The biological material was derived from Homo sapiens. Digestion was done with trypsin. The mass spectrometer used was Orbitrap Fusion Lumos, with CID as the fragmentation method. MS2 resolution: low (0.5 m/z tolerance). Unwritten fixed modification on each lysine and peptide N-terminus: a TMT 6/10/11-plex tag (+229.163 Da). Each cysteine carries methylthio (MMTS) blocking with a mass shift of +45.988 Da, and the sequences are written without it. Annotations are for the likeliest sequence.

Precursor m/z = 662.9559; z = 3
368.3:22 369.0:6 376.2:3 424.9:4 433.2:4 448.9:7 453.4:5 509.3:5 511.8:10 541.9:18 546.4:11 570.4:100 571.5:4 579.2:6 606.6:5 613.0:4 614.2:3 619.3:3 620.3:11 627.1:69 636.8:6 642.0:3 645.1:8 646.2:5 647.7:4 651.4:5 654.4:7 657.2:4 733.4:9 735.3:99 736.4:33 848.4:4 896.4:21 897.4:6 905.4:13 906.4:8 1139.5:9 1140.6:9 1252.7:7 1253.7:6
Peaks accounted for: 509.3: y4, 735.3: y6, 368.3: y6^2, 848.4: y7, 424.9: y7^2, 905.4: y8, 453.4: y8^2, 546.4: y9^2, 579.2: b3, 733.4: b5, 896.4: b6, 541.9: b7^2, 1139.5: b8, 570.4: b8^2, 1252.7: b9, 627.1: b9^2, 620.3: y5-H2O, 736.4: y6 M+1, 897.4: b6 M+1, 906.4: y8 M+1
Peptide call: ECAPGYWGLPEQGCR
Confidence: 99%
Next best: none in contention
PTMs: only the fixed ones
Formula: C82[13C]4H128N21[15N]O24S4
Precursor mass error: -0.0 ppm
Bonds covered: 7 of 14
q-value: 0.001
From protein: Laminin subunit alpha-5 (LAMA5, O15230)
Measured neutral mass: 1985.846 Da